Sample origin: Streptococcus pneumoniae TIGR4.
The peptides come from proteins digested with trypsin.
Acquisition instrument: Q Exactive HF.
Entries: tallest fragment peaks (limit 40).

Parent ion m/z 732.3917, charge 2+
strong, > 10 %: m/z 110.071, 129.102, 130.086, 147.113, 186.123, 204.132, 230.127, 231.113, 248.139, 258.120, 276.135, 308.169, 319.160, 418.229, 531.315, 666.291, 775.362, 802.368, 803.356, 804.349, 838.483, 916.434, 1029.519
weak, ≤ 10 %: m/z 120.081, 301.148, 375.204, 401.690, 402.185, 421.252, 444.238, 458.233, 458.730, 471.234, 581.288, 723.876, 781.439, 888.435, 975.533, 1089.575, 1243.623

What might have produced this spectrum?
QFVNHGHILVDGK - 0.99

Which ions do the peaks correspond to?
Imm-H: 110.07
Imm-F: 120.08
y1-H2O: 129.10
y1-NH3: 130.09
y1: 147.11
y2-H2O: 186.12
y2: 204.13
a2: 248.14
b2-H2O: 258.12
b2: 276.14
y3-H2O: 301.15
internal GHI: 308.17
y3: 319.16
b3: 375.20
b7-H2O++: 401.69
b7-NH3++: 402.19
y4: 418.23
internal GHIL: 421.25
b8-H2O++: 458.23
b8-NH3++: 458.73
b4-H2O: 471.23
y5: 531.32
b6-NH3: 666.29
parent-NH3++: 723.88
b7-H2O: 802.37
b7-NH3: 803.36
y8: 838.48
b8-NH3: 916.43
y9: 975.53
b9-NH3: 1029.52
y10: 1089.58
b11-NH3: 1243.62

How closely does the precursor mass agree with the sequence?
Since the calculated m/z is 732.3913, the error works out to +0.5 ppm.

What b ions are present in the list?
b2 and b3.

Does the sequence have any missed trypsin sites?
Missed sites: 0.

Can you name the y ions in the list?
y1, y2, y3, y4, y5, y8, y9 and y10.